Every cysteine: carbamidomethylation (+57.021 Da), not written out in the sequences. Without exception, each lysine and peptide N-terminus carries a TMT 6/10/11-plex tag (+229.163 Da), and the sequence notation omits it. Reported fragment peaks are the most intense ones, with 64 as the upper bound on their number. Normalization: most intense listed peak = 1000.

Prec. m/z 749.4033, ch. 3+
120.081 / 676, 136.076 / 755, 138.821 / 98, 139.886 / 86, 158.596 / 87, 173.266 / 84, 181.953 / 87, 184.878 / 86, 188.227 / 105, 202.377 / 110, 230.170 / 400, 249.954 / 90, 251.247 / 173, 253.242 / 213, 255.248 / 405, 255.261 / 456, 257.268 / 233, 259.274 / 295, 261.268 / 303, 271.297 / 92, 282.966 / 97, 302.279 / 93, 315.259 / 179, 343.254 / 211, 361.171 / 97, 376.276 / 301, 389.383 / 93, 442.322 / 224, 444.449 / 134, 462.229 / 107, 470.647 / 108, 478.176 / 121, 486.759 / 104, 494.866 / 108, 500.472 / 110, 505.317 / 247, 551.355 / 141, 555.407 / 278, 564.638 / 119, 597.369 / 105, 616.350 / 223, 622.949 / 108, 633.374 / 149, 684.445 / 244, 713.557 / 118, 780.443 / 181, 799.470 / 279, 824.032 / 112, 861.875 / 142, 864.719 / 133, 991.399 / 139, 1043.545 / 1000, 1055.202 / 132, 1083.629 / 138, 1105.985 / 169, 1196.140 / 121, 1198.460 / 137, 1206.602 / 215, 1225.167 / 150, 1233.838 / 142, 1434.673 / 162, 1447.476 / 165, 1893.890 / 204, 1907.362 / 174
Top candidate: IVLEDEDYFLFQEK (prob. 99%)
Mods: only the fixed ones
Chemical formula: C100[13C]8H162N18[15N]2O31
Calculated mass: 2245.1924 Da
Cleavages seen: 11 of 13
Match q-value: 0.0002
Order not fixed by the main ion series: E6-D7, F9-L10
Marked peaks: 1043.545 b7, 136.076 Y immonium, 120.081 F immonium, 230.170 cleaved tag, 376.276 y1, 799.470 b5, 555.407 b3, 505.317 y2, 684.445 b4, 442.322 b2, 616.350 y3-NH3, 1206.602 b8, 343.254 b1, 780.443 y4, 315.259 a1, 633.374 y3

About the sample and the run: This sample is of Mytilus galloprovincialis origin. Sample details: material: oocytes; multiplexed conditions: seawater control, DMSO 1.5 M, ethylene glycol 1.5 M, each cryoprotectant with flash freezing or monitored slow freezing; fraction: 5. Protein cleavage by trypsin. The instrument in this experiment was LTQ Orbitrap Elite.